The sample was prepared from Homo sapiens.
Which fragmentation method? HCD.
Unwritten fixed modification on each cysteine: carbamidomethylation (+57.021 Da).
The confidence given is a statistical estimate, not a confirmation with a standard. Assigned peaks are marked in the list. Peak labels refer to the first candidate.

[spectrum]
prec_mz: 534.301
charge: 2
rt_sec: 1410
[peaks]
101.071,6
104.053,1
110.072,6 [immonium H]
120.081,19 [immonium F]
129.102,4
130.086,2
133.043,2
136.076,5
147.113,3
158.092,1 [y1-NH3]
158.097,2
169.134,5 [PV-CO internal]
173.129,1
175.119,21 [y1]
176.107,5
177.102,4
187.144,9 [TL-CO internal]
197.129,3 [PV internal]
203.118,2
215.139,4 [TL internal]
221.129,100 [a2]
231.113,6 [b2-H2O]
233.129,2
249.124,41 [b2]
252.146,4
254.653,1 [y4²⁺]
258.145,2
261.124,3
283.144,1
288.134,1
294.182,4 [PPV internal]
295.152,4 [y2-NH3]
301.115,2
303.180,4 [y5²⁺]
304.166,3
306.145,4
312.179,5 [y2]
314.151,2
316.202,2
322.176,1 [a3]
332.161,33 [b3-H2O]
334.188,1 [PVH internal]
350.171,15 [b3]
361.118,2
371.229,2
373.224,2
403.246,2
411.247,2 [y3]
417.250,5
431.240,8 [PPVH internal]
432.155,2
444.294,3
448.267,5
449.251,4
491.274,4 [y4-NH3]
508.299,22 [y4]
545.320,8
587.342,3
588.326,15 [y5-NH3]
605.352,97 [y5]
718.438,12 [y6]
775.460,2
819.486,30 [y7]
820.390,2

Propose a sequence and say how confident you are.
TFTLPPVHR
Match confidence: 0.99

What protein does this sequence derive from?
Adipose-secreted signaling protein (ADISSP, Q9GZN8), residues 67 to 75.